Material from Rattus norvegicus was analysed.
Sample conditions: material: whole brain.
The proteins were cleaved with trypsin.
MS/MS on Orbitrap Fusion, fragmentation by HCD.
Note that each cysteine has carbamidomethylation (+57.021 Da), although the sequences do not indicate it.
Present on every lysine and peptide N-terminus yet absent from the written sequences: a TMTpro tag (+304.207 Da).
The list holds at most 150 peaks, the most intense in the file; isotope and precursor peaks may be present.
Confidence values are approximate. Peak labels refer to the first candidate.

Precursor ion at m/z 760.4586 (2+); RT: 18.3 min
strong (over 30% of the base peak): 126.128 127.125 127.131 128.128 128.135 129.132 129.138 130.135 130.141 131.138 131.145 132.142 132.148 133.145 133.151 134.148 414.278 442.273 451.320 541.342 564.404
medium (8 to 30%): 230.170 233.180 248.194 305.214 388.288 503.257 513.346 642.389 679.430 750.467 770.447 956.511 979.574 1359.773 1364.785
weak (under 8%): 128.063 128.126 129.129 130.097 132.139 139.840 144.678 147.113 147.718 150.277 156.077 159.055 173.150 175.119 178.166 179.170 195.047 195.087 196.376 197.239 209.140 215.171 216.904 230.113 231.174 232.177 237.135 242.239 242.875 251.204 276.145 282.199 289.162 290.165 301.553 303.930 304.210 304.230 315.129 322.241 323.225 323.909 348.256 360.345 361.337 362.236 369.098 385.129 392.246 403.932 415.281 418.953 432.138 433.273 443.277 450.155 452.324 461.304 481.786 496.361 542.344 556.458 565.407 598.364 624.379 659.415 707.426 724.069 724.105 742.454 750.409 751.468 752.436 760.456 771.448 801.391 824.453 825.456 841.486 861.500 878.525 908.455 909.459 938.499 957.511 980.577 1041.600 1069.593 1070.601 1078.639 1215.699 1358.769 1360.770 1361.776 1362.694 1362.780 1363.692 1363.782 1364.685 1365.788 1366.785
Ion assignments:
ion	m/z
y_1 +K	451.320
y_2 +L	564.404
y_3 +D	679.430
y_4 +A	750.467
y_5 +Q	878.525
y_6 +T	979.574
y_7 +V	1078.639
b_1 +H	442.273
b_2 +V	541.342
b_3 +T	642.389
b_4 +Q	770.447
b_5 +A	841.486
b_6 +D	956.511
b_7 +L	1069.593
y_5-NH3	861.500
b_3-H2O	624.379
b_4-H2O	752.436
b_5-NH3	824.453
b_6-H2O	938.499
a_1	414.278
a_2	513.346
a_4	742.454
a_7	1041.600
precursor++	760.456
internal TQ	230.113
internal QAD	315.129
intact tag	305.214
reporter ion	126.128
reporter ion	127.125
reporter ion	127.131
reporter ion	128.126
reporter ion	128.128
reporter ion	128.135
reporter ion	129.129
reporter ion	129.132
reporter ion	129.138
reporter ion	130.135
reporter ion	130.141
reporter ion	131.138
reporter ion	131.145
reporter ion	132.139
reporter ion	132.142
reporter ion	132.148
reporter ion	133.145
reporter ion	133.151
reporter ion	134.148
a_1 isotope	415.281
b_1 isotope	443.277
y_1 isotope	452.324
b_2 isotope	542.344
y_2 isotope	565.407
y_4 isotope	751.468
b_4 isotope	771.448
b_6 isotope	957.511
y_6 isotope	980.577
b_7 isotope	1070.601
Sequence: HVTQADLK
Match confidence: firm, 99%
Mods: only the fixed ones; Formula: C55[13C]14H116N14[15N]4O19; Mass error: +0.7 ppm; Explained intensity: 87%; Bond coverage: 7 of 7; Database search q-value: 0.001